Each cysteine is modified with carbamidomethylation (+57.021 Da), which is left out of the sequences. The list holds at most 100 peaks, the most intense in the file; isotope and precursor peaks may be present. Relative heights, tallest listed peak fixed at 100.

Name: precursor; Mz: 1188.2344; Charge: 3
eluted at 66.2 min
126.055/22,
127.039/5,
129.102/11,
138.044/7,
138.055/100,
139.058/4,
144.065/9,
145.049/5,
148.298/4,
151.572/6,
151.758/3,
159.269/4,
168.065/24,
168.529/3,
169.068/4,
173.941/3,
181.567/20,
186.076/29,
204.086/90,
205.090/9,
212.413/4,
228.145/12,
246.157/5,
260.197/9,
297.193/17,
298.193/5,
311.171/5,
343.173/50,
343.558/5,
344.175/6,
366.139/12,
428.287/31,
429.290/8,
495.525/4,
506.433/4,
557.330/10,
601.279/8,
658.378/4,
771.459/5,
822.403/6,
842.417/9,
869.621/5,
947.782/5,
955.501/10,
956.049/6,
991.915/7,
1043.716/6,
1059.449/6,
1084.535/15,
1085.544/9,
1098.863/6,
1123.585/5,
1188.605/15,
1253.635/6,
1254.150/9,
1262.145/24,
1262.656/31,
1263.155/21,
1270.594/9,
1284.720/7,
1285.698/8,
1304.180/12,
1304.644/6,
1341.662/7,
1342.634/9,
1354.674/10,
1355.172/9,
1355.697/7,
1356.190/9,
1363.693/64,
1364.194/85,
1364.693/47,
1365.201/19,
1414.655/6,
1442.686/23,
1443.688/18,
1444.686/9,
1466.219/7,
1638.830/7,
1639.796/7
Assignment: RADGTVNQIEGEATPVNLTEPAKL, glycosylated (about 1038 Da of glycan, composition uncertain), taking the precursor as the M+1 isotope peak (0.90)
Neutral mass: 3561.681 Da
Matched peaks:
mz,ion
138.055,ox HexNAc fragment
204.086,ox HexNAc
1364.194,Y1²⁺ M+1
1363.693,Y1²⁺
343.173,b3
1364.693,Y1²⁺ M+2
1262.656,Y0²⁺ M+1
428.287,y4
186.076,ox HexNAc-H2O
1262.145,Y0²⁺
168.065,ox HexNAc-2H2O
1442.686,b14
1263.155,Y0²⁺ M+2
1365.201,Y1²⁺ M+3
1443.688,b14 M+1
297.193,int(PAK)
1084.535,b10
366.139,ox HexHexNAc
228.145,b2
955.501,b9
557.330,y5
1444.686,b14 M+2
205.090,ox HexNAc M+1
260.197,y2
1270.594,b12
842.417,b8
1085.544,b10 M+1
144.065,ox HexNAc fragment
429.290,y4 M+1
1638.830,b16
1341.662,b13
344.175,b3 M+1
771.459,y7
311.171,int(PVN)
298.193,int(PAK) M+1
658.378,y6
139.058,ox HexNAc fragment M+1
169.068,ox HexNAc-2H2O M+1

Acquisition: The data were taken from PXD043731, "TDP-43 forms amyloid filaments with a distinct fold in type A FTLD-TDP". The biological material was derived from Homo sapiens. Proteolysis: chymotrypsin. Recorded with HCD fragmentation (instrument: Orbitrap Eclipse).